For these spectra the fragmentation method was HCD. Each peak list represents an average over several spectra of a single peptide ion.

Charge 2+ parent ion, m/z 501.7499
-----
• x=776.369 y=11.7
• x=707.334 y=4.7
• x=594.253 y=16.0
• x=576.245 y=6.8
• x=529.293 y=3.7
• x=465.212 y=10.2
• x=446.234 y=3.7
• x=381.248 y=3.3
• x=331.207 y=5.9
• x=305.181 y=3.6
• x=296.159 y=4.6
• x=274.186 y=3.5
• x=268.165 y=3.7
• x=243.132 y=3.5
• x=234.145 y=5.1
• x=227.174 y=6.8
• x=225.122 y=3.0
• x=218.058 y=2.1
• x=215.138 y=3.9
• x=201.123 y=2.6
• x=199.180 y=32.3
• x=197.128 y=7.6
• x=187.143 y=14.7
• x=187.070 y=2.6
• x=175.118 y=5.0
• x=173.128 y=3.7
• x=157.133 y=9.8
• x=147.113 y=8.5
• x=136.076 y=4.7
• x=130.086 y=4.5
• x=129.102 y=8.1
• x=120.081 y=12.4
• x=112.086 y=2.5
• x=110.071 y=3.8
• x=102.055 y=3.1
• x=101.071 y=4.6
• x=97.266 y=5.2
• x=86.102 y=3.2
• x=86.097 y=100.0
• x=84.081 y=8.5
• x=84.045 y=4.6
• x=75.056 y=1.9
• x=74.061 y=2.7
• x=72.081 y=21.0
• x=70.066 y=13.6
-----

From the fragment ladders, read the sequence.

Precursor at m/z 501.7499 and 2+, hence neutral mass 1001.485 Da.

The y series is read from the C-terminus and starts from water plus a proton (19.018):
y1 147.113: +128.095 = K
y2 234.145: +87.032 = S
y3 305.181: +71.036 = A
y(n) 465.212: +160.031 = a mass that would fit C + G
y(n) 594.253: +129.041 = E
y(n) 707.334: +113.081 = L/I
Beyond the last y ion, up to the whole peptide (MH+): 295.16 = a gap, not read here

b-ion ladder, read starting at the N-terminus, from a single proton (1.007):
b(n) 225.122: +224.115 = a gap, not read here
b(n) 296.159: +71.037 = A

What the steps support is (224.115 Da)ALE(160.031 Da)ASK; they leave the rest open. Leu and Ile weigh the same, so both are written L.

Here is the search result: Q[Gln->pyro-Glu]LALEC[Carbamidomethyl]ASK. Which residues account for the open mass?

- Q[Gln->pyro-Glu]L: calculated 224.116, observed 224.115
- C[Carbamidomethyl]: calculated 160.031, observed 160.031
The peptide's calculated mass is 1001.485 Da.

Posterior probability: 0.99
Ion assignments: 86.097: imm L/I, 594.253: y5, 465.212: y4, 84.081: imm K-17, 147.113: y1, 129.102: y1-18, 197.128: a2, 576.245: y5-18, 234.145: y2, 707.334: y6, 84.045: a1, 296.159: b3, 130.086: y1-17, 215.138: int LE-28, 268.165: a3, 446.234: y8^2+, 305.181: y3, 243.132: int LE, 102.055: imm E, 225.122: b2